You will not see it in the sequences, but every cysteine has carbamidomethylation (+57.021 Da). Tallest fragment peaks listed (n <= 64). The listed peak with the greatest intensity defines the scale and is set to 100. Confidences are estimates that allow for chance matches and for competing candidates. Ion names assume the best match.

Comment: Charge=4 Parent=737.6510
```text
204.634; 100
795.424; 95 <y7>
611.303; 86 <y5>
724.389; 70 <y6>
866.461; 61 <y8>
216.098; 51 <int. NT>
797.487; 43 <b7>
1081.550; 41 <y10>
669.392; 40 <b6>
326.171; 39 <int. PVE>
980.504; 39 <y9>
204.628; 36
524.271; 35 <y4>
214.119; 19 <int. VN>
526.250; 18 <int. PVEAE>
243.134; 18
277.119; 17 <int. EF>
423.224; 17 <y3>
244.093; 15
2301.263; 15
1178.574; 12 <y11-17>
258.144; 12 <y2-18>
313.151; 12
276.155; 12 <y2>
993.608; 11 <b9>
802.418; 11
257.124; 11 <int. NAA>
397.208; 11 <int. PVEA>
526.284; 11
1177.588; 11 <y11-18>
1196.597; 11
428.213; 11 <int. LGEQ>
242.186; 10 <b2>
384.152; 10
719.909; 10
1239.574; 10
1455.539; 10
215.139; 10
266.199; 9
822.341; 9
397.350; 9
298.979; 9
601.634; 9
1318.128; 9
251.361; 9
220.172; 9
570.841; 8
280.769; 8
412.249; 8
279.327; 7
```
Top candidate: KLGEQLKPVEAEFLAVNTNAALSTFEK
How sure: 99%
Alternative assignments: none in contention
Modifications: none
Formula: C133H215N33O42
Theoretical neutral mass: 2946.5702 Da
Precursor mass error: +1.6 ppm
Bonds covered: 13 of 26
Observed mass: 2946.575 Da

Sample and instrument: Protein digestion was performed with trypsin. Acquired on Q Exactive.